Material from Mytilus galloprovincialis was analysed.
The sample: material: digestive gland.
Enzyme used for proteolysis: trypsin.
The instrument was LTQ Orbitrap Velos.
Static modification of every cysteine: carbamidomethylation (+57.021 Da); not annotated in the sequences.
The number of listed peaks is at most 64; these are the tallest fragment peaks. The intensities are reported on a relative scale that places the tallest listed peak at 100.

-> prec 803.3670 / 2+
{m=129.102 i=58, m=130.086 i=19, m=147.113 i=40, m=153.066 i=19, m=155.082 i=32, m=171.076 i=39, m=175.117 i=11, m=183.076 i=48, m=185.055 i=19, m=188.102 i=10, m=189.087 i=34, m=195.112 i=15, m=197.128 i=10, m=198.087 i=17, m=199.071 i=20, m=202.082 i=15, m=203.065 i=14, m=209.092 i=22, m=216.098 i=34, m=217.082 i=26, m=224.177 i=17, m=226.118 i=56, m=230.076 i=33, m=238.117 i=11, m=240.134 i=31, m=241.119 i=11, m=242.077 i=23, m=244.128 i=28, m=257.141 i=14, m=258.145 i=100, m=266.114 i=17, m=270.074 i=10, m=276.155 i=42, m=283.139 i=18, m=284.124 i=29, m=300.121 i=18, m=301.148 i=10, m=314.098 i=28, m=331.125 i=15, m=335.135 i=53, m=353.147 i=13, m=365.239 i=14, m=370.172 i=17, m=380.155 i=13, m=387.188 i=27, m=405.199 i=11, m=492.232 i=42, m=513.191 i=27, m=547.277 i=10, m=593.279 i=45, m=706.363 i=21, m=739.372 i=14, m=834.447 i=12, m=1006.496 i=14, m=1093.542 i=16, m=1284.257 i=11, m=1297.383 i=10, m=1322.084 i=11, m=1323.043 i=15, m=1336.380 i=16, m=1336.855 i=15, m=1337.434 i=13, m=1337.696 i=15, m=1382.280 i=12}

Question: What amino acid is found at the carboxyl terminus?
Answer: Lysine (K).

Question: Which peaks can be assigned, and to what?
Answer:
  129.10 y1-H2O
  130.09 y1-NH3
  147.11 y1
  155.08 a2
  183.08 b2
  258.15 y2-H2O
  266.11 b3-H2O
  276.16 y2
  284.12 b3
  331.13 TND internal
  380.16 b4-H2O
  387.19 y3-H2O
  405.20 y3
  492.23 y4
  513.19 b5
  547.28 y10++
  593.28 y5
  706.36 y6
  834.45 y7
  1006.50 y9
  1093.54 y10

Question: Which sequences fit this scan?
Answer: (-17.03)-QATNDSGDKLTSEEK, probability 0.99

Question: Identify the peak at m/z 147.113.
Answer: The m/z 147.113 peak is y1, meaning the last residue (K), charge 1+.

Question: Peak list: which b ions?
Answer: b2, b3 and b5.

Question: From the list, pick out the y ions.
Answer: y1, y2, y3, y4, y5, y6, y7, y9 and y10.